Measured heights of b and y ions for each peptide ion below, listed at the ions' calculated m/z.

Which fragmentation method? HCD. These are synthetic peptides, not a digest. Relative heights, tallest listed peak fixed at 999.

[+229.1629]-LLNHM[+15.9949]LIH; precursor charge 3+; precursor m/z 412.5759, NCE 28
156.077	999	y1
269.161	80	y2
333.673	30	y5^2
343.254	70	b1
354.224	110	b4^2
382.245	40	y3
427.741	150	b5^2
456.338	80	b2
484.283	60	b6^2
529.280	40	y4
540.826	30	b7^2
570.381	250	b3
707.440	20	b4

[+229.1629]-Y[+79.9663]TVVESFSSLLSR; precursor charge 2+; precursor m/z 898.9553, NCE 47
175.119	999	y1
262.151	270	y2
375.235	190	y3
473.200	829	b1
488.319	130	y4
574.248	769	b2
575.351	150	y5
662.383	130	y6
673.316	899	b3
772.384	689	b4
809.452	80	y7
896.484	260	y8
901.427	390	b5
988.459	120	b6
1025.526	80	y9
1124.595	110	y10

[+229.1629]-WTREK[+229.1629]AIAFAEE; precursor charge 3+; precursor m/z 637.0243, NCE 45
148.060	999	y1
277.103	71	y2
337.203	107	b3^2
401.724	59	b4^2
416.250	309	b1
517.297	190	b2
580.353	452	b5^2
615.872	785	b6^2
672.414	820	b7^2
673.398	178	b3
707.932	595	b8^2
781.466	178	b9^2
802.441	143	b4
1159.699	48	b5
1230.736	71	b6

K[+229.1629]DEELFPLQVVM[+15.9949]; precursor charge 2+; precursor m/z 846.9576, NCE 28
166.053	190	y1
265.122	320	y2
364.190	90	y3
473.292	40	b2
492.249	70	y4
496.269	90	b6^2
544.795	60	b7^2
601.337	40	b8^2
665.366	150	b9^2
702.385	270	y6
714.900	370	b10^2
731.377	50	b4
764.435	40	b11^2
844.461	200	b5
849.454	40	y7
991.530	999	b6
1201.667	130	b8
1329.725	140	b9
1428.794	110	b10

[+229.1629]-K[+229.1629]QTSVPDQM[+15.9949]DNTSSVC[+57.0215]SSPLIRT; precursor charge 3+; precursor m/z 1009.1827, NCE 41
276.167	100	y2
294.218	50	b1^2
358.247	120	b2^2
389.251	60	y3
408.771	370	b3^2
452.287	999	b4^2
501.821	460	b5^2
550.347	30	b6^2
587.428	240	b1
599.388	270	y5
607.861	619	b7^2
671.890	140	b8^2
686.420	120	y6
715.487	140	b2
773.452	190	y7
802.921	20	b10^2
816.534	170	b3
903.566	440	b4
933.482	260	y8
1002.635	240	b5
1032.551	120	y9
1119.583	150	y10
1206.615	240	y11
1214.714	70	b7
1307.662	70	y12
1421.705	80	y13
1536.732	50	y14

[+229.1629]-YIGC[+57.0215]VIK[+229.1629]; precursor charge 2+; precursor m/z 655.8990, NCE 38
376.276	789	y1
393.234	999	b1
489.360	380	y2
506.318	340	b2
563.339	130	b3
588.428	130	y3
723.370	260	b4
748.459	90	y4
805.480	370	y5
822.438	210	b5
918.564	230	y6
935.522	120	b6

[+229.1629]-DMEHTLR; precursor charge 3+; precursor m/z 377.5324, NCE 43
175.119	459	y1
263.658	34	y4^2
288.203	149	y2
345.197	999	b1
371.673	11	b4^2
389.251	321	y3
476.238	241	b2
526.310	57	y4
605.280	126	b3
655.352	11	y5

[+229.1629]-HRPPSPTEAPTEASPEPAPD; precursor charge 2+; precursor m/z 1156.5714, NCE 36
231.098	999	y2
302.135	90	y3
367.229	50	b1
399.187	250	y4
523.330	150	b2
625.283	60	y6
700.878	70	b11^2
712.315	70	y7
765.399	280	b12^2
800.918	220	b13^2
844.434	320	b14^2
957.481	430	b16^2
1006.008	80	b17^2
1041.526	120	b18^2
1131.611	130	b8
1202.648	100	b9
1529.791	50	b12
1687.860	60	b14

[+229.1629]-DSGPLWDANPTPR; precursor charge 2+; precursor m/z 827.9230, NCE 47
175.119	515	y1
272.172	530	y2
345.197	999	b1
432.229	484	b2
470.272	257	y4
489.251	848	b3
584.315	76	y5
586.303	333	b4
655.352	696	y6
699.387	908	b5
770.379	61	y7
885.467	45	b6
1000.494	288	b7
1071.531	30	b8
1310.649	45	y12

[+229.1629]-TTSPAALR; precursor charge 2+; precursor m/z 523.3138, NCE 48
175.119	999	y1
288.203	50	y2
331.218	120	b1
359.240	30	y3
432.266	100	b2
519.298	370	b3
527.330	110	y5
614.362	60	y6
616.350	30	b4
687.387	300	b5
715.410	60	y7
758.425	110	b6